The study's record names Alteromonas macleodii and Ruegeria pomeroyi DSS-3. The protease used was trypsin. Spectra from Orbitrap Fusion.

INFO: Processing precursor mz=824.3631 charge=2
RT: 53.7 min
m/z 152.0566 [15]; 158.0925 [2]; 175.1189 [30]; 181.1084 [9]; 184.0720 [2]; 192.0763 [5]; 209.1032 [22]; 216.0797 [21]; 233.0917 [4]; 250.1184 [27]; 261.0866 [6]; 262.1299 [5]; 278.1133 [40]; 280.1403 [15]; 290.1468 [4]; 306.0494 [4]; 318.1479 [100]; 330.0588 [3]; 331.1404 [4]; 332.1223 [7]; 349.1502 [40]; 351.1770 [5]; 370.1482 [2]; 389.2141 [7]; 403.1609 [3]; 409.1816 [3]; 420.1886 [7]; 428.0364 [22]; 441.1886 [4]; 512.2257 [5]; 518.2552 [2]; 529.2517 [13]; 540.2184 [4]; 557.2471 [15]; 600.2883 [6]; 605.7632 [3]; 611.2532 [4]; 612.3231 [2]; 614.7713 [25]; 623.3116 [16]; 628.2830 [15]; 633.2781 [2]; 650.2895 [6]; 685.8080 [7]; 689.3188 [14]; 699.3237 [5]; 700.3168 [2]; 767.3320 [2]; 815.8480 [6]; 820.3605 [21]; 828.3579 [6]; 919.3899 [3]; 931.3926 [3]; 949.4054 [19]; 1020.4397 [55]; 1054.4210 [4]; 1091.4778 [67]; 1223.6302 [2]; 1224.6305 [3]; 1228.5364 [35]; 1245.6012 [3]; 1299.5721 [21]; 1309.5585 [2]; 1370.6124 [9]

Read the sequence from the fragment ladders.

Precursor (2+) at m/z 824.3631: neutral mass 1646.712 Da.

y ladder, starting at 19.018 for water plus a proton, read from the C-terminus:
y1 175.1189: +156.1011 = R
y2 290.1468: +115.0279 = D
y3 389.2141: +99.0673 = V
y4 518.2552: +129.0411 = E
y6 689.3188: +171.0636 = a gap consistent with G + N
y7 820.3605: +131.0417 = M
y8 949.4054: +129.0449 = E
y9 1020.4397: +71.0343 = A
y10 1091.4778: +71.0381 = A
y11 1228.5364: +137.0586 = H
y12 1299.5721: +71.0357 = A
y13 1370.6124: +71.0403 = A
Whole peptide (MH+) minus the last y ion: 277.11 = a gap consistent with N + Y

b series read N-terminus first; origin at a proton (1.007):
b2 278.1133: +277.1060 = a gap consistent with N + Y
b3 349.1502: +71.0369 = A
b4 420.1886: +71.0384 = A
b5 557.2471: +137.0585 = H
b6 628.2830: +71.0359 = A
b7 699.3237: +71.0407 = A
b8 828.3579: +129.0342 = E

These singly charged ions give only part of the sequence: <277.1060>AAHAAEM<171.0636>EVDR.

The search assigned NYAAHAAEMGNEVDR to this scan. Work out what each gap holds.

- NY: calculated 277.106, observed 277.1060
- GN: calculated 171.064, observed 171.0636
Whole peptide: calculated 1646.711 Da, measured 1646.712.

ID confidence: 99%
Matched peaks: y1-NH3 = 158.0925 | y1 = 175.1189 | AH-CO internal = 181.1084 | AH internal = 209.1032 | a2 = 250.1184 | b2-NH3 = 261.0866 | b2 = 278.1133 | AAH internal = 280.1403 | y2 = 290.1468 | b3-H2O = 331.1404 | b3-NH3 = 332.1223 | b3 = 349.1502 | AAHA internal = 351.1770 | y3 = 389.2141 | b4-NH3 = 403.1609 | HAAE internal = 409.1816 | b4 = 420.1886 | y4 = 518.2552 | a5 = 529.2517 | b5-NH3 = 540.2184 | b5 = 557.2471 | a6 = 600.2883 | y11-H2O(2+) = 605.7632 | b6-NH3 = 611.2532 | y11(2+) = 614.7713 | b6 = 628.2830 | y12(2+) = 650.2895 | y13(2+) = 685.8080 | y6 = 689.3188 | b7 = 699.3237 | prec-NH3(2+) = 815.8480 | y7 = 820.3605 | b8 = 828.3579 | y8-H2O = 931.3926 | y8 = 949.4054 | y9 = 1020.4397 | y10 = 1091.4778 | y11 = 1228.5364 | y12 = 1299.5721 | y13 = 1370.6124